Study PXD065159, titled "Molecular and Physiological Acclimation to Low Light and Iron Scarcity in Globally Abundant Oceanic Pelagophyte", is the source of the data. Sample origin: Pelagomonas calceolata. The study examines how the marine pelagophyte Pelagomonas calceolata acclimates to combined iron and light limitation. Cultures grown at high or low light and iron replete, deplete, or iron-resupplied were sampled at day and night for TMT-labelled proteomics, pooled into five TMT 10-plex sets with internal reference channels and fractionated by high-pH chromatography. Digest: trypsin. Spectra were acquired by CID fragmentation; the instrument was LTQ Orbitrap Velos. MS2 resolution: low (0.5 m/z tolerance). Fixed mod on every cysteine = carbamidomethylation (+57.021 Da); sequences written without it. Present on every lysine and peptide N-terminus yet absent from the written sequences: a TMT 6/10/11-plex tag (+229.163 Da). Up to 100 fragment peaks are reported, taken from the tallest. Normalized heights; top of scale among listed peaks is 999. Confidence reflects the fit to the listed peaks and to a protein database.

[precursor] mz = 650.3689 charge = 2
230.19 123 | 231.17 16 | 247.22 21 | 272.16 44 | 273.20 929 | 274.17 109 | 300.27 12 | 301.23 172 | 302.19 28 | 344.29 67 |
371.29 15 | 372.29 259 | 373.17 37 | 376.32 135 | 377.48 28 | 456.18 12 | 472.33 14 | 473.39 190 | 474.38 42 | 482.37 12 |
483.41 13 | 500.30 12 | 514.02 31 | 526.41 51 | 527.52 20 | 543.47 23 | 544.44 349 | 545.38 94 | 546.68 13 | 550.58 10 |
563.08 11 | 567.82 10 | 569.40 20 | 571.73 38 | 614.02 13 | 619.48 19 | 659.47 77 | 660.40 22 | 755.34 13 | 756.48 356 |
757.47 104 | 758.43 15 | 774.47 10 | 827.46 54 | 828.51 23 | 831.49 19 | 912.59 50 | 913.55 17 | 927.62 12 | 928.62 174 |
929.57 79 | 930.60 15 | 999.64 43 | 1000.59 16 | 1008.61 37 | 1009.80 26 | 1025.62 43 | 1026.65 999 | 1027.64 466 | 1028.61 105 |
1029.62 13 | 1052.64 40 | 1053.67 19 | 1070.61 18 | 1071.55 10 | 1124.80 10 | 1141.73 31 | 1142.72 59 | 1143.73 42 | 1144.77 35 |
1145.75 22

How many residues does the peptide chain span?
Its length is 9 residues.

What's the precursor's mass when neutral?
That works out to 1298.723 Da: (m/z − 1.00728) × 2.

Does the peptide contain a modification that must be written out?
No modifications to list.

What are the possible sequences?
AAPGDDAPK, almost certain

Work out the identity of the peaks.
273.20 is a1, 301.23 is b1, 344.29 is a2, 372.29 is b2, 373.17 is b2 isotope, 376.32 is y1, 377.48 is y1 isotope, 473.39 is y2, 474.38 is y2 isotope, 544.44 is y3, 545.38 is y3 isotope, 659.47 is y4, 660.40 is y4 isotope, 756.48 is b6, 827.46 is b7, 828.51 is b7 isotope, 928.62 is y7, 929.57 is y7 isotope, 999.64 is y8, 1000.59 is y8 isotope